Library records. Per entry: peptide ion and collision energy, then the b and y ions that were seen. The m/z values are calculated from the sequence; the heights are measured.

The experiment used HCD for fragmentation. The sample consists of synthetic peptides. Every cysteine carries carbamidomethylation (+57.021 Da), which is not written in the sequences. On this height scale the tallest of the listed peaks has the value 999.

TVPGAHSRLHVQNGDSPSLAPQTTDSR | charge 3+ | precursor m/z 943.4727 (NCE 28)
201.123 128 b(2)
262.151 217 y(2)
579.273 84 y(5)
586.799 85 y(11)(2+)
785.398 103 b(15)(2+)
804.385 708 y(7)
806.427 81 b(8)
875.422 267 y(8)
877.440 999 b(17)(2+)
1013.017 92 b(20)(2+)
1075.538 125 y(10)
1172.591 487 y(11)
1202.092 125 y(22)(2+)
1259.623 242 y(12)
1314.647 634 y(25)(2+)
1545.714 104 y(15)

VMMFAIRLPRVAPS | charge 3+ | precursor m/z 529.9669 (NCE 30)
106.050 7 y(1)
203.103 28 y(2)
231.116 83 b(2)
362.157 7 b(3)
448.277 3 y(8)(2+)
504.819 10 y(9)(2+)
529.309 10 y(5)
540.338 49 y(10)(2+)
613.872 231 y(11)(2+)
626.362 10 y(6)
679.392 999 y(12)(2+)
693.399 26 b(12)(2+)
739.446 6 y(7)
744.913 445 y(13)(2+)

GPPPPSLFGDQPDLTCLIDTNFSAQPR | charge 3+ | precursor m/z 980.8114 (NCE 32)
155.081 280 b(2)
175.119 420 y(1)
252.134 141 b(3)
272.172 906 y(2)
349.187 128 b(4)
400.230 239 y(3)
471.267 160 y(4)
558.299 330 y(5)
646.356 216 b(7)
705.368 303 y(6)
793.424 271 b(8)
818.412 71 y(14)(2+)
819.411 344 y(7)
920.458 523 y(8)
965.473 130 b(10)
1035.485 999 y(9)
1093.531 448 b(11)
1148.569 628 y(10)
1261.654 215 y(11)
1305.611 329 b(13)
1418.695 117 b(14)
1421.684 121 y(12)
1519.743 99 b(15)
1522.732 109 y(13)

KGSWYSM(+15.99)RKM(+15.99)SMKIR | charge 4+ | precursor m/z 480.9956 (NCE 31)
175.119 234 y(1)
186.124 43 b(2)
230.121 20 b(4)(2+)
288.203 115 y(2)
404.884 28 y(9)(3+)
416.298 184 y(3)
433.895 44 y(10)(3+)
459.235 119 b(4)
488.249 100 y(11)(3+)
545.260 47 b(13)(3+)
579.286 200 y(13)(3+)
598.293 999 y(14)(3+)
606.822 134 y(9)(2+)
622.298 29 b(5)
650.338 549 y(10)(2+)
731.870 464 y(11)(2+)
824.910 95 y(12)(2+)

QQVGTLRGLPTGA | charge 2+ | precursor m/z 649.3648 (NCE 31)
147.076 185 y(2)
248.124 125 y(3)
257.124 320 b(2)
345.177 999 y(4)
356.193 90 b(3)
413.214 4 b(4)
458.261 21 y(5)
477.280 18 b(9)(2+)
514.262 6 b(5)
515.282 5 y(6)
521.306 6 y(11)(2+)
525.806 18 b(10)(2+)
576.330 51 b(11)(2+)
604.841 51 b(12)(2+)
671.383 100 y(7)
783.447 23 b(7)
784.468 158 y(8)
840.469 18 b(8)
885.515 116 y(9)
942.537 807 y(10)
953.553 275 b(9)
1041.605 754 y(11)
1151.653 5 b(11)
1169.664 29 y(12)